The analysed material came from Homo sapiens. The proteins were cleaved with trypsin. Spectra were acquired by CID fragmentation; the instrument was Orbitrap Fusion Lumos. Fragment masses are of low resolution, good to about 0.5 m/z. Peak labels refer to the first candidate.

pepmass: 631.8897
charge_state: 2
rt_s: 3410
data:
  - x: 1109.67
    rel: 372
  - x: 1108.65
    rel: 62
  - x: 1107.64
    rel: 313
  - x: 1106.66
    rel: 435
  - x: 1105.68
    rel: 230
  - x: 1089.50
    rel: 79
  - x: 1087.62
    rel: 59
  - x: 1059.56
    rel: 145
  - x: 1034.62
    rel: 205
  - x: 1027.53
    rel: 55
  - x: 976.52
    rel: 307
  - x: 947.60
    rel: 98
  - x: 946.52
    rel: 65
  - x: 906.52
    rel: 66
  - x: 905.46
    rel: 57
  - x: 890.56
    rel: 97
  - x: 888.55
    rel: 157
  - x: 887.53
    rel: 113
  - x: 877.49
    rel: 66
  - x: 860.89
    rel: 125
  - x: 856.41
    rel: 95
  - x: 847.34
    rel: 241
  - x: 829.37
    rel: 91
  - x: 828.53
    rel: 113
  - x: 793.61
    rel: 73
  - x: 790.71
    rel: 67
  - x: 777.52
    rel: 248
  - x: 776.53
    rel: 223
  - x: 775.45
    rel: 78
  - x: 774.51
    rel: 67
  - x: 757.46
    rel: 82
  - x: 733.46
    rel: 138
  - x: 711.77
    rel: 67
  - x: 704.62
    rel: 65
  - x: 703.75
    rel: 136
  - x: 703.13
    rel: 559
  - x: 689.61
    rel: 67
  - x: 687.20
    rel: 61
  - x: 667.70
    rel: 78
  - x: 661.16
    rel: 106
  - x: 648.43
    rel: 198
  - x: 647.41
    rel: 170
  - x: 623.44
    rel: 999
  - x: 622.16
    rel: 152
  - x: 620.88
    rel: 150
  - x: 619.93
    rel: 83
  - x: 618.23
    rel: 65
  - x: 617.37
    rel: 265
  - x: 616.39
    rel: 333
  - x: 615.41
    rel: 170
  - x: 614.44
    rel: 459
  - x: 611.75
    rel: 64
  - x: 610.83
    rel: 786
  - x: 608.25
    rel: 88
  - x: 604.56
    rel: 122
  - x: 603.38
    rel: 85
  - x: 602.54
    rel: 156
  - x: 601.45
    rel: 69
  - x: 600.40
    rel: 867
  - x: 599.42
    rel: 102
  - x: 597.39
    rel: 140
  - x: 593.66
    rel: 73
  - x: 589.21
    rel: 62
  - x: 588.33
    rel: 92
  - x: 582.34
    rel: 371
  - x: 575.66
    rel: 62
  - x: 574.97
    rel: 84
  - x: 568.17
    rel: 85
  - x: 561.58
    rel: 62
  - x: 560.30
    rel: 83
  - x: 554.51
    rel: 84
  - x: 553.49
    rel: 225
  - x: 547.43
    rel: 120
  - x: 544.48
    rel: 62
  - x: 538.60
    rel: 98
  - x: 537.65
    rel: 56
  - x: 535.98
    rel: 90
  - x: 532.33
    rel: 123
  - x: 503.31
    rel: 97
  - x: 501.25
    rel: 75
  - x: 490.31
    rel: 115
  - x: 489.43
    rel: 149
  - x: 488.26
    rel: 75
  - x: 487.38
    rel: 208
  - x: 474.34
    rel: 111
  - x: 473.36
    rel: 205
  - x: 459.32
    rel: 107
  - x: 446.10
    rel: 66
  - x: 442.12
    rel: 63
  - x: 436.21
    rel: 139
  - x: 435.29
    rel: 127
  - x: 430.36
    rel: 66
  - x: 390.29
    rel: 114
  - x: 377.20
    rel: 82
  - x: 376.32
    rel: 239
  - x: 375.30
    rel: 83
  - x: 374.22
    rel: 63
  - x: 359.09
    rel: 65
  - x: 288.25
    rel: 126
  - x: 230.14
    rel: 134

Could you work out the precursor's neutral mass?
Result 1261.765 Da; calc: (m/z − 1.00728) × 2.

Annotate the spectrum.
374.22 -> b2 | 376.32 -> y1 | 377.20 -> y1 isotope | 459.32 -> a3 | 487.38 -> b3 | 488.26 -> b3 isotope | 489.43 -> y2 | 560.30 -> y3 | 616.39 -> b4 | 647.41 -> y4 | 774.51 -> b6 | 776.53 -> y5 | 887.53 -> b7 | 946.52 -> y7

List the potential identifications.
[+229.1629]-SGIESALK[+229.1629], high

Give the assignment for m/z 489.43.
That's y2 at m/z 489.43, in other words the last 2 residues (LK), charge 1+.

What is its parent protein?
Intraflagellar transport protein 57 homolog (IFT57, Q9NWB7), residues 273 to 280.

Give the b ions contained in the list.
b2, b3, b4, b6 and b7.